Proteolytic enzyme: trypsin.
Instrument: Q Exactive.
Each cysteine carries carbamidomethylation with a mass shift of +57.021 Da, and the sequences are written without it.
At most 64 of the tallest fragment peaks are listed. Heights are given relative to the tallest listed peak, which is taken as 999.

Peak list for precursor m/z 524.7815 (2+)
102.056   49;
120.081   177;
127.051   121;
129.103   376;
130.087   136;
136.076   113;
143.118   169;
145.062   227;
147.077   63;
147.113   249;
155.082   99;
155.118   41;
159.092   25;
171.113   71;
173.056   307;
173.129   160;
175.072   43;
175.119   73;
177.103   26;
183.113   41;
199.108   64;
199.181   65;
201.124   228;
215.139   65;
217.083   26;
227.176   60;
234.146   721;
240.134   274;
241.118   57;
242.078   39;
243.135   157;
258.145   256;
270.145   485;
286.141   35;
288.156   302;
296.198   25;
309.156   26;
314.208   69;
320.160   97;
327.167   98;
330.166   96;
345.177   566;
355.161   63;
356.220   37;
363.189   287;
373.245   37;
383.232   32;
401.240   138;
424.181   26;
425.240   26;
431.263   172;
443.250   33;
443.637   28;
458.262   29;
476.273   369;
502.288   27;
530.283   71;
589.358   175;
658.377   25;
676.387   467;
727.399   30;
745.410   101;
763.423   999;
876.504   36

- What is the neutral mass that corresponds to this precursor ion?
  1047.548 Da = 2 × (m/z − 1.00728).

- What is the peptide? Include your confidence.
  N(+0.98)GLSSLLESK
Match probability: 98%

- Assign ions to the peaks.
  y7 = 763.423, y2 = 234.146, y3-H2O = 345.177, internal LSS-H2O = 270.145, y6 = 676.387, y1-H2O = 129.103, y4 = 476.273, b2 = 173.056, internal LSS = 288.156, y3 = 363.189, a3 = 258.145, y1 = 147.113, internal LS = 201.124, a2 = 145.062, y5 = 589.358, internal GL-CO = 143.118, internal LS-CO = 173.129, internal LE = 243.135, internal LSSL = 401.240, y1-NH3 = 130.087, y7-H2O = 745.410, internal LES = 330.166, internal GL = 171.113, internal SLL = 314.208, internal LL-CO = 199.181, internal LE-CO = 215.139, b4-H2O = 355.161, internal SS-CO = 147.077, internal LL = 227.176, imm(E) = 102.056, internal SS = 175.072, internal LS-H2O = 183.113, internal LLE = 356.220, y8 = 876.504, b3 = 286.141, internal SLLE = 443.250, y4-H2O = 458.262, internal ES = 217.083, internal SLL-H2O = 296.198, y6-H2O = 658.377

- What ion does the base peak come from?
  m/z 763.423 is identified as y7, representing the last 7 residues (SSLLESK), charge 1+.

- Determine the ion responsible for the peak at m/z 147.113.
  The signal at m/z 147.113 corresponds to y1, namely the last residue (K), charge 1+.

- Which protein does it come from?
  Protein GrpE (grpE, A0AA87NVC7, Treponema medium), residues 170 to 179.

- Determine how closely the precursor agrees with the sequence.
  The deviation from the calculated m/z of 524.7797 is +3.5 ppm.